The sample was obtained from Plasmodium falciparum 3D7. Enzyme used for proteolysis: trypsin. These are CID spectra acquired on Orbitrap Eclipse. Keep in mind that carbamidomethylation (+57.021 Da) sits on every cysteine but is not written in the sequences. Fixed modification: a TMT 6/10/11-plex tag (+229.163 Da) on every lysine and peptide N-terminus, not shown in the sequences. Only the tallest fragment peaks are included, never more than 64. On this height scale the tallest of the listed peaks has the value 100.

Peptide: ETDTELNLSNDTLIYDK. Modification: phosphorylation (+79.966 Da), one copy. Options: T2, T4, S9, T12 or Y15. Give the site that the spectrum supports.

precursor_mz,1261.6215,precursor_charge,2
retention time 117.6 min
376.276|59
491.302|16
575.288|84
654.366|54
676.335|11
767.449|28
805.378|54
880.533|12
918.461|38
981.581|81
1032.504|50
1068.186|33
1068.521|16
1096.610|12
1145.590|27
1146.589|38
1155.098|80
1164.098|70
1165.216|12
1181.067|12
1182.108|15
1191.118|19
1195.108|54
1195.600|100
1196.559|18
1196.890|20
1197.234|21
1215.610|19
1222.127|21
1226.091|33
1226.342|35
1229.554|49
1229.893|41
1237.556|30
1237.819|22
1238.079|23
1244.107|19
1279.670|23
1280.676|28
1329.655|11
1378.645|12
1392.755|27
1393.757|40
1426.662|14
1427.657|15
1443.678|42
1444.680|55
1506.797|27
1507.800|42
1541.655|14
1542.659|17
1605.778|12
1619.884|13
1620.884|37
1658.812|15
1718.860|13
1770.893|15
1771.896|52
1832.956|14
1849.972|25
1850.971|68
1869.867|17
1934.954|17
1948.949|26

It is on S9, making the peptide ETDTELNLS[Phospho]NDTLIYDK. Ion(s) y6+ at 981.581, y7+ at 1096.610 and b11+ at 1541.655: match for S9, no match for T12. The evidence from b5+ at 805.378, b6+ at 918.461 and b7+ at 1032.504 fits S9 and not T4. y3+ at 654.366, y4+ at 767.449 and y6+ at 981.581: consistent with S9, not with Y15.

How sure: 0.99
Marked peaks: 376.276: y1+; 491.302: y2+; 575.288: b3+; 654.366: y3+; 676.335: b4+; 767.449: y4+; 805.378: b5+; 880.533: y5+; 918.461: b6+; 981.581: y6+; 1032.504: b7+; 1096.610: y7+; 1145.590: b8+; 1146.589: b8+ 13C; 1279.670: y9-H3PO4+; 1280.676: y9-H3PO4+ 13C; 1392.755: y10-H3PO4+; 1393.757: y10-H3PO4+ 13C; 1443.678: b11-H3PO4+; 1444.680: b11-H3PO4+ 13C; 1506.797: y11-H3PO4+; 1507.800: y11-H3PO4+ 13C; 1541.655: b11+; 1542.659: b11+ 13C; 1619.884: y12-H3PO4+; 1770.893: b14-H3PO4+; 1849.972: y14-H3PO4+